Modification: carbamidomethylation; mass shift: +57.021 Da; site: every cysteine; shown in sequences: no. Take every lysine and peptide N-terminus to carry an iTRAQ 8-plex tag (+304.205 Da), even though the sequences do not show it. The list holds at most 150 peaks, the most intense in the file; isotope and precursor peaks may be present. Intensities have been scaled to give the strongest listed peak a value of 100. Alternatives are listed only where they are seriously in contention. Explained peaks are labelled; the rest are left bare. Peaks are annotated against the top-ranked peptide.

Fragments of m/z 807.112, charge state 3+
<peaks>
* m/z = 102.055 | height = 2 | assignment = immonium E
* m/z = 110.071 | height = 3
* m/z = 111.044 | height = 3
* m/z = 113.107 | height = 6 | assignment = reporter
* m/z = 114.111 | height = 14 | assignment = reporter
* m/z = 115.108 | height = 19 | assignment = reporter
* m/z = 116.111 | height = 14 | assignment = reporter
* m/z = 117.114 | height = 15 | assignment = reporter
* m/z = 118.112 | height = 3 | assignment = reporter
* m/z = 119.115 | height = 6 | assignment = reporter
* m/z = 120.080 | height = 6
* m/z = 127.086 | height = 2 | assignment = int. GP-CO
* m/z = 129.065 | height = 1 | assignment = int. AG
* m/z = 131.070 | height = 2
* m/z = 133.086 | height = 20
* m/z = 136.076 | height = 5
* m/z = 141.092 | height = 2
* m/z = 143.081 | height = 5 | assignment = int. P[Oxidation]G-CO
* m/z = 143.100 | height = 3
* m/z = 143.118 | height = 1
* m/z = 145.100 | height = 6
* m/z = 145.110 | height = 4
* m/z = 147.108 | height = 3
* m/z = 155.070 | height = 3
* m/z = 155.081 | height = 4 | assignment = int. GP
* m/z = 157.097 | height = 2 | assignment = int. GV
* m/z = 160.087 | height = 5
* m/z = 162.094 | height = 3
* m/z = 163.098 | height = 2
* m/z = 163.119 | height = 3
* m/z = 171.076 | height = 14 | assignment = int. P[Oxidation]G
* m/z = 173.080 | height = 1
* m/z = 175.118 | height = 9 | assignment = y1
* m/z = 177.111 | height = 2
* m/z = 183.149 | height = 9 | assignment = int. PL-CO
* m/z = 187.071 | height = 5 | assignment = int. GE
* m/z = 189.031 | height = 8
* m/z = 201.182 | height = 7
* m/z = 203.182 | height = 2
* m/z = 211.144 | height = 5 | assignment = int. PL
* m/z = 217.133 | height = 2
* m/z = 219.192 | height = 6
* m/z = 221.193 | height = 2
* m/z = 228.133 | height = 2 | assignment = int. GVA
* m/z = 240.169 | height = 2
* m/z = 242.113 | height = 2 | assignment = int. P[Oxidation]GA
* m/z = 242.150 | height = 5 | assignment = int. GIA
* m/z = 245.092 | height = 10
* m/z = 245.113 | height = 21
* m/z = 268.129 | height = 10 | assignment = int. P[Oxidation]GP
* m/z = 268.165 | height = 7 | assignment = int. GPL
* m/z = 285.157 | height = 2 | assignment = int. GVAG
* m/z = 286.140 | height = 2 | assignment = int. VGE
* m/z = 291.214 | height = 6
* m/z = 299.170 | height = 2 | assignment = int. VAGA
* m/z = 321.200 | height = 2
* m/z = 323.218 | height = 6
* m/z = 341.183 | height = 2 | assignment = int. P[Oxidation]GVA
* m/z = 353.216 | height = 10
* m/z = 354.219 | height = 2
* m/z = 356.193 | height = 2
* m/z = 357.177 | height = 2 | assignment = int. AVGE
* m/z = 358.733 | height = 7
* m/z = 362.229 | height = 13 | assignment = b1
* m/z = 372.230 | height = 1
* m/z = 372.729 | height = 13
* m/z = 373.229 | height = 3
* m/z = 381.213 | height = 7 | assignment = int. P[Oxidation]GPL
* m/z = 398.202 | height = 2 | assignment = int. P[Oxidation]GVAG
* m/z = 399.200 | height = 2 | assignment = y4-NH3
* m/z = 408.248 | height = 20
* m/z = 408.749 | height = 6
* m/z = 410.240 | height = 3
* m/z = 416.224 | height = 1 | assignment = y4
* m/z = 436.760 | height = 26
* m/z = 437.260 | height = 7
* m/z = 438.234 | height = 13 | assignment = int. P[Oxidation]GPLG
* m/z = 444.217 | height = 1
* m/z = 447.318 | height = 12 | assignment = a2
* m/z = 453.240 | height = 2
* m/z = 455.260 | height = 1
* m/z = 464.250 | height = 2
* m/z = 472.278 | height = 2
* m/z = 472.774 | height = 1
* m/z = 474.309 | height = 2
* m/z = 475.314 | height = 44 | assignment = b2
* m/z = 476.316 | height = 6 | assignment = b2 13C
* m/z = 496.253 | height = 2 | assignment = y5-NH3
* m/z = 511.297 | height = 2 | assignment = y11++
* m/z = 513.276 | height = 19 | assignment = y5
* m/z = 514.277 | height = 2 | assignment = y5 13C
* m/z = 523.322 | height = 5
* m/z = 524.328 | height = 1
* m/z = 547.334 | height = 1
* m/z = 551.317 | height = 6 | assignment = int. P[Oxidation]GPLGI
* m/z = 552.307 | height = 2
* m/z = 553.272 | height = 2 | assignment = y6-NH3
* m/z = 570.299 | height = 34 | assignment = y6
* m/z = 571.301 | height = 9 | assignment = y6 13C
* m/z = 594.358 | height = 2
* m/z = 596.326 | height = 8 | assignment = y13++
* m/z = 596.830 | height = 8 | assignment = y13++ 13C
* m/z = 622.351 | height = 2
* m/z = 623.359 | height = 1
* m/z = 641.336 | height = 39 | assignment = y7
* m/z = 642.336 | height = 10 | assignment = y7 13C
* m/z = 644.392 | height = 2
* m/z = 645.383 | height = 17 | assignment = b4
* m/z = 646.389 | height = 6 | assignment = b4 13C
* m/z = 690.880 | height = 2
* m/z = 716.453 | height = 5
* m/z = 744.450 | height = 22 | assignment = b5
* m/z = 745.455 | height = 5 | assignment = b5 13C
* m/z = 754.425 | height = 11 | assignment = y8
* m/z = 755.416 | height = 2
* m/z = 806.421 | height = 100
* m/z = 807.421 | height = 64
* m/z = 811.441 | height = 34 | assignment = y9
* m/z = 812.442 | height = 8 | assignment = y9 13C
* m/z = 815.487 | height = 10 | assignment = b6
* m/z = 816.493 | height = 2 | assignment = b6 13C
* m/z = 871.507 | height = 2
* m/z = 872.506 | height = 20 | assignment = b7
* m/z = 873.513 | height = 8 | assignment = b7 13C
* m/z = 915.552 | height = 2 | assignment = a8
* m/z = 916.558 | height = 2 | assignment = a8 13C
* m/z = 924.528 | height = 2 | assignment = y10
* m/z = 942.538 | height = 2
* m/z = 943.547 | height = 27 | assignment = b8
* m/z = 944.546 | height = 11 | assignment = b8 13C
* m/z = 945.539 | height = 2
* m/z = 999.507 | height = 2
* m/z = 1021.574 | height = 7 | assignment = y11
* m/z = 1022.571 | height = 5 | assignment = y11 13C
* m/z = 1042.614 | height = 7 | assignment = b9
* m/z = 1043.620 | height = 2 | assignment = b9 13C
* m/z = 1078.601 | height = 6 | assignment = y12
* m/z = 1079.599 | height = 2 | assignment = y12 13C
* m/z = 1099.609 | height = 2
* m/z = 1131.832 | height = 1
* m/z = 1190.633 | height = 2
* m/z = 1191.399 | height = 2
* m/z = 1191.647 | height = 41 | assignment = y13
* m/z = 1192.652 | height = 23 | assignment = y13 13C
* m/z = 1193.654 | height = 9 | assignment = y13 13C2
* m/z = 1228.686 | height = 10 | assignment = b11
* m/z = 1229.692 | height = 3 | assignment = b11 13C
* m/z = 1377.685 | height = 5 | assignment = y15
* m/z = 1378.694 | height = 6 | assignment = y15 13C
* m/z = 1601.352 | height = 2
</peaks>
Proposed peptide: GLP[Oxidation]GVAGAVGEP[Oxidation]GPLGIAGPP[Oxidation]GAR
Assignment confidence: 0.75
Precursor neutral mass: 2418.314 Da

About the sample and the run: Sample source (organism): Homo sapiens. Sample details: material: uterosacral ligament connective tissue. Digestion of the proteins employed trypsin. Instrument for these spectra: Q Exactive.